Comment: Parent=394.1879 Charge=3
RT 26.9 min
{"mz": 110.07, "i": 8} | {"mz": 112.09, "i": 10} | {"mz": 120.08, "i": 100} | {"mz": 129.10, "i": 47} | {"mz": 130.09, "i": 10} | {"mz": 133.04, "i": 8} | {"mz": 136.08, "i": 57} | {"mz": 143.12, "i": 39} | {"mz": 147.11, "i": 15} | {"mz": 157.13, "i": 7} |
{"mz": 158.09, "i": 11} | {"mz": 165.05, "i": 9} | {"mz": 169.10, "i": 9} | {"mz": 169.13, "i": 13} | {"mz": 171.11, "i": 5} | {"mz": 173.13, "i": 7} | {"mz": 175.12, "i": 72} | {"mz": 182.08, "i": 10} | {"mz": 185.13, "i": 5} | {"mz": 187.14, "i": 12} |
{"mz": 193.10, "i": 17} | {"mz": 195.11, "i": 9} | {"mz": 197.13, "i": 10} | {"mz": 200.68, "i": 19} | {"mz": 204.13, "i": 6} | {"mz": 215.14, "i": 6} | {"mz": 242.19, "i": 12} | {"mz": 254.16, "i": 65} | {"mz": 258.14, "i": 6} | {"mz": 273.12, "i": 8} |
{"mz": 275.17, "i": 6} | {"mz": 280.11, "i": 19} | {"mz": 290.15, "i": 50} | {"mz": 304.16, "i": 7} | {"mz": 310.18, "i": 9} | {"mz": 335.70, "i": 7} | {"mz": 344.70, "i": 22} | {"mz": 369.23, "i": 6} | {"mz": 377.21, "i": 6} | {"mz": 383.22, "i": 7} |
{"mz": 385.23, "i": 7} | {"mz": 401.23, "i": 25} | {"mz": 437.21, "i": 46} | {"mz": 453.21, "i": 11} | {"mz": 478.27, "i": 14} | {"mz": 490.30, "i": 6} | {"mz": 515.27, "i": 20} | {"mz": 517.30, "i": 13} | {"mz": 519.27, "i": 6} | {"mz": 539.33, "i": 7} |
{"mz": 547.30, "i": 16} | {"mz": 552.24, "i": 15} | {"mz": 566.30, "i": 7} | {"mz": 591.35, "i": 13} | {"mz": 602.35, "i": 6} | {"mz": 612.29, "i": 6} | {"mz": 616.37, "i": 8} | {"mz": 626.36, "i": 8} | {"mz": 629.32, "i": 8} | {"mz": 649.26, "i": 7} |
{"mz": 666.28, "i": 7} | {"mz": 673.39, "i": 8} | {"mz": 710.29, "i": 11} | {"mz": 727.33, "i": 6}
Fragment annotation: 175.12 y1 +R, 290.15 y2 +D, 437.21 y3 +F, 552.24 y4 +D, 666.28 y5 +N, 254.16 b2 +RP, 401.23 b3 +F, 515.27 b4 +N, 629.32 b5 +N, 158.09 y1-NH3, 273.12 y2-NH3, 649.26 y5-NH3, 383.22 b3-H2O, 612.29 b5-NH3, 112.09 imm. R-NH3, 120.08 imm. F
Sequence: RPFNNDFDR 99%
Formula: C51H73N17O16 | Precursor error: -0.2 ppm | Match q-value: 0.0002 | Organism: Tenebrio molitor | Observed mass: 1179.542 Da | Residues whose order the peaks leave open: R1-P2

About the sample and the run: Material from Tenebrio molitor was analysed. Experimental condition: material: ovary; time: 1 days post-eclosion. Cleaved with trypsin. Mass spectrometer: Q Exactive HF. Fragmentation method: HCD.